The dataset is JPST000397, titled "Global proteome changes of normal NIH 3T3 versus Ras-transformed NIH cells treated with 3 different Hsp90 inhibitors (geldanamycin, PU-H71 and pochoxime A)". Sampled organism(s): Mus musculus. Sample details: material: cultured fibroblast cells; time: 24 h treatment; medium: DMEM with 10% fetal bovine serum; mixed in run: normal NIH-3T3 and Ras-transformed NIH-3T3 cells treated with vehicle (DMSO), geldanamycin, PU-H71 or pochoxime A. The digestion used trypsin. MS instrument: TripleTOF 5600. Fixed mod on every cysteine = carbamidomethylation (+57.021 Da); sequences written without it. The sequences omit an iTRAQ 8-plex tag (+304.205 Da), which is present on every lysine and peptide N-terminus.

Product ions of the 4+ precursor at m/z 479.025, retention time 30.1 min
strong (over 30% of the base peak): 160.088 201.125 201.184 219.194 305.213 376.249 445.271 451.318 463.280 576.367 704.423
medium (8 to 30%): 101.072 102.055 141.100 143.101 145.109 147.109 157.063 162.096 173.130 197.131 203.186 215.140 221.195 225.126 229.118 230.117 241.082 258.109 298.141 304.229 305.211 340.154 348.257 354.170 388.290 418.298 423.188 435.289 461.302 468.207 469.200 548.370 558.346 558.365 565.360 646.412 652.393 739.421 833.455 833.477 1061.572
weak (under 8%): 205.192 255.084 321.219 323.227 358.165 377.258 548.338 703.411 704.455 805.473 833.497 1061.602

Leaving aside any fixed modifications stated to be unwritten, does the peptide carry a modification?
No reportable modification.

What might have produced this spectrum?
1. ASLQELDLSSNK: 0.99

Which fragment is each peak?
b2-H2O 445.271, b2 463.280, b1 376.249, y1 451.318, b3 576.367, tag ion 305.213, b4 704.423, internal SL 201.125, a3 548.370, y2 565.360, y3 652.393, y4 739.421, a2 435.289, internal LD 229.118, internal SL-CO 173.130, b7 1061.572, internal QE 258.109, a1 348.257, Q immonium 101.072, E immonium 102.055, y2-NH3 548.338

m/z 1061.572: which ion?
Ion b7 is the peak at m/z 1061.572: the first 7 residues (ASLQELD), charge 1+.

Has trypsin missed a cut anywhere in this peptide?
None present.